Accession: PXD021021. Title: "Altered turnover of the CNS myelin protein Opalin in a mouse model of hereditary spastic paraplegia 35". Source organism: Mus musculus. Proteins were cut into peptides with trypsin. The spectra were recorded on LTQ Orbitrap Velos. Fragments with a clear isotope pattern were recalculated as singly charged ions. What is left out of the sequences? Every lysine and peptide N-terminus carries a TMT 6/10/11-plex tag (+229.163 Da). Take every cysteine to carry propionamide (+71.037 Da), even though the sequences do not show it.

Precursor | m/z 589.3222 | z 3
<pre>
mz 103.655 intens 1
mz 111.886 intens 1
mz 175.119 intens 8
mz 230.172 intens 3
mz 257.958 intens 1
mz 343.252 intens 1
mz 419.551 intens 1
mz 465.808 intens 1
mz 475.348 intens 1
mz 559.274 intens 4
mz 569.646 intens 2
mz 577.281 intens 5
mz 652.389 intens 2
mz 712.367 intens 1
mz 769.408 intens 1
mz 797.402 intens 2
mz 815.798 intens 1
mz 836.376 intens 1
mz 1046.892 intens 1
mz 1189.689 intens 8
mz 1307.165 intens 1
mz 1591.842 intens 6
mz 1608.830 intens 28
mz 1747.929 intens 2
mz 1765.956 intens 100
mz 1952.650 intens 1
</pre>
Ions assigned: 1765.956: p | 1189.689: b(7) | 175.119: y(1) | 1591.842: b(10) | 577.281: y(4) | 559.274: y(4)-H2O | 230.172: whole tag | 465.808: b(4)^2 | 712.367: y(10)^2 | 836.376: y(7) | 343.252: b(1)
Candidates:
#1 LKTEGSDLCDR: high
Mods: only the fixed ones
Calculated mass: 1764.9446 Da
Explained intensity: 75%
Protein: Dolichyl-diphosphooligosaccharide--protein glycosyltransferase subunit 1 (Rpn1, Q91YQ5)
Taxon: Mus musculus
Neutral mass: 1764.945 Da
Order taken from the database: K2-E4, G5-D7, L8-D10